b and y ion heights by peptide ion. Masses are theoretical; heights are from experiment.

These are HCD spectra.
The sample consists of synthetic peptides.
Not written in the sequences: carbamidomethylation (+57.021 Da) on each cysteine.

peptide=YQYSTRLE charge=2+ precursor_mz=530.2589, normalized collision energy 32
m/z 148.060 I 2 (y1)
m/z 292.129 I 24 (b2)
m/z 417.246 I 2 (y3)
m/z 518.293 I 7 (y4)
m/z 605.325 I 27 (y5)
m/z 768.389 I 100 (y6)
m/z 896.447 I 9 (y7)

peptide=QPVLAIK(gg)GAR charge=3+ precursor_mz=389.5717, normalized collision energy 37
m/z 175.119 I 30 (y1)
m/z 226.119 I 1 (b2)
m/z 246.156 I 6 (y2)
m/z 273.161 I 2 (y4(2+))
m/z 303.178 I 100 (y3)
m/z 325.187 I 2 (b3)
m/z 329.703 I 4 (y5(2+))
m/z 438.271 I 1 (b4)
m/z 509.308 I 3 (b5)
m/z 545.315 I 49 (y4)
m/z 658.399 I 14 (y5)
m/z 729.437 I 18 (y6)
m/z 842.521 I 4 (y7)

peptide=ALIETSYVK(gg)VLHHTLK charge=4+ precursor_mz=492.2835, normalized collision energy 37
m/z 147.113 I 66 (y1)
m/z 185.128 I 89 (b2)
m/z 260.197 I 37 (y2)
m/z 298.213 I 13 (b3)
m/z 318.185 I 9 (y5(2+))
m/z 361.245 I 46 (y3)
m/z 374.727 I 6 (y6(2+))
m/z 424.261 I 8 (y7(2+))
m/z 427.255 I 4 (b4)
m/z 498.303 I 100 (y4)
m/z 528.303 I 4 (b5)
m/z 545.330 I 81 (y8(2+))
m/z 594.864 I 69 (y9(2+))
m/z 635.362 I 83 (y5)
m/z 676.396 I 37 (y10(2+))
m/z 719.912 I 38 (y11(2+))
m/z 748.446 I 80 (y6)
m/z 770.436 I 35 (y12(2+))
m/z 834.957 I 14 (y13(2+))
m/z 847.515 I 74 (y7)
m/z 1089.653 I 61 (y8)
m/z 1188.721 I 27 (y9)

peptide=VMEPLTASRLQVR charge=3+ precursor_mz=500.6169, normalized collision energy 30
m/z 175.119 I 3 (y1)
m/z 231.116 I 12 (b2)
m/z 360.159 I 2 (b3)
m/z 379.735 I 1 (y6(2+))
m/z 415.254 I 4 (y7(2+))
m/z 465.778 I 8 (y8(2+))
m/z 522.320 I 6 (y9(2+))
m/z 570.846 I 100 (y10(2+))
m/z 635.367 I 80 (y11(2+))
m/z 700.888 I 43 (y12(2+))

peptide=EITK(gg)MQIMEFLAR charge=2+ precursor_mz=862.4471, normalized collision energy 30
m/z 175.119 I 15 (y1)
m/z 243.134 I 10 (b2)
m/z 246.156 I 16 (y2)
m/z 359.240 I 16 (y3)
m/z 506.309 I 19 (y4)
m/z 586.320 I 5 (b4)
m/z 635.351 I 23 (y5)
m/z 690.860 I 19 (y10(2+))
m/z 717.360 I 6 (b5)
m/z 741.384 I 42 (y11(2+))
m/z 766.392 I 60 (y6)
m/z 845.419 I 10 (b6)
m/z 879.476 I 45 (y7)
m/z 1007.534 I 85 (y8)
m/z 1138.575 I 100 (y9)
m/z 1380.713 I 11 (y10)
m/z 1481.760 I 12 (y11)

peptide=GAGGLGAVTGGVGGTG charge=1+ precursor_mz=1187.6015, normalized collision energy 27
m/z 243.109 I 2 (b4)
m/z 291.130 I 2 (y4)
m/z 356.193 I 17 (b5)
m/z 390.198 I 4 (y5)
m/z 413.214 I 8 (b6)
m/z 447.220 I 10 (y6)
m/z 484.251 I 26 (b7)
m/z 504.241 I 20 (y7)
m/z 583.320 I 58 (b8)
m/z 605.289 I 100 (y8)
m/z 684.367 I 52 (b9)
m/z 704.357 I 38 (y9)
m/z 741.389 I 26 (b10)
m/z 775.394 I 9 (y10)
m/z 798.410 I 40 (b11)
m/z 832.416 I 26 (y11)
m/z 897.479 I 86 (b12)
m/z 945.500 I 7 (y12)
m/z 954.500 I 24 (b13)
m/z 1002.521 I 9 (y13)
m/z 1011.522 I 18 (b14)
m/z 1059.543 I 25 (y14)
m/z 1112.569 I 24 (b15)

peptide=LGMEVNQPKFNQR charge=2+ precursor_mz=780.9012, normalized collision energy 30
m/z 171.113 I 4 (b2)
m/z 175.119 I 11 (y1)
m/z 302.153 I 9 (b3)
m/z 303.178 I 8 (y2)
m/z 417.220 I 12 (y3)
m/z 431.196 I 26 (b4)
m/z 516.273 I 11 (y8(2+))
m/z 530.264 I 8 (b5)
m/z 564.289 I 20 (y4)
m/z 565.807 I 17 (y9(2+))
m/z 630.328 I 15 (y10(2+))
m/z 644.307 I 4 (b6)
m/z 692.384 I 8 (y5)
m/z 695.848 I 12 (y11(2+))
m/z 724.359 I 20 (y12(2+))
m/z 789.437 I 100 (y6)
m/z 917.495 I 19 (y7)
m/z 1031.538 I 57 (y8)
m/z 1130.607 I 17 (y9)
m/z 1259.649 I 8 (y10)

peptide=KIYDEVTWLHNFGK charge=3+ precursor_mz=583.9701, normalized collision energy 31
m/z 147.113 I 15 (y1)
m/z 204.134 I 22 (y2)
m/z 242.186 I 11 (b2)
m/z 301.656 I 26 (y5(2+))
m/z 351.203 I 15 (y3)
m/z 358.198 I 15 (y6(2+))
m/z 405.250 I 5 (b3)
m/z 425.221 I 5 (b7(2+))
m/z 451.238 I 17 (y7(2+))
m/z 465.246 I 45 (y4)
m/z 501.761 I 20 (y8(2+))
m/z 520.277 I 12 (b4)
m/z 551.296 I 12 (y9(2+))
m/z 574.803 I 3 (b9(2+))
m/z 602.305 I 100 (y5)
m/z 615.817 I 11 (y10(2+))
m/z 643.332 I 6 (b10(2+))
m/z 649.319 I 28 (b5)
m/z 673.330 I 15 (y11(2+))
m/z 700.354 I 9 (b11(2+))
m/z 715.389 I 60 (y6)
m/z 748.388 I 25 (b6)
m/z 754.862 I 57 (y12(2+))
m/z 802.399 I 5 (b13(2+))
m/z 811.404 I 22 (y13(2+))
m/z 849.435 I 26 (b7)
m/z 901.468 I 45 (y7)
m/z 1002.516 I 45 (y8)
m/z 1035.515 I 12 (b8)
m/z 1101.584 I 8 (y9)
m/z 1148.599 I 6 (b9)
m/z 1230.627 I 5 (y10)
m/z 1345.654 I 8 (y11)

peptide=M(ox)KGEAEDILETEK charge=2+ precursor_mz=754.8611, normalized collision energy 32
m/z 147.113 I 36 (y1)
m/z 276.138 I 63 (b2)
m/z 333.159 I 20 (b3)
m/z 377.203 I 68 (y3)
m/z 389.158 I 2 (b7(2+))
m/z 445.700 I 4 (b8(2+))
m/z 462.202 I 19 (b4)
m/z 502.242 I 3 (b9(2+))
m/z 506.246 I 46 (y4)
m/z 533.239 I 8 (b5)
m/z 566.763 I 2 (b10(2+))
m/z 617.287 I 1 (b11(2+))
m/z 619.330 I 40 (y5)
m/z 662.281 I 7 (b6)
m/z 681.343 I 28 (y12(2+))
m/z 732.414 I 28 (y6)
m/z 777.308 I 16 (b7)
m/z 847.441 I 22 (y7)
m/z 890.392 I 18 (b8)
m/z 976.483 I 24 (y8)
m/z 1003.477 I 9 (b9)
m/z 1047.520 I 42 (y9)
m/z 1132.519 I 7 (b10)
m/z 1176.563 I 18 (y10)
m/z 1233.584 I 100 (y11)
m/z 1361.679 I 7 (y12)

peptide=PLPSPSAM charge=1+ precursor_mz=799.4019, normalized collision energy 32
m/z 150.058 I 3 (y1)
m/z 211.144 I 22 (b2)
m/z 221.095 I 5 (y2)
m/z 308.127 I 5 (y3)
m/z 308.197 I 5 (b3)
m/z 395.229 I 12 (b4)
m/z 405.180 I 100 (y4)
m/z 492.212 I 14 (y5)
m/z 589.265 I 59 (y6)
m/z 650.351 I 3 (b7)
m/z 702.349 I 12 (y7)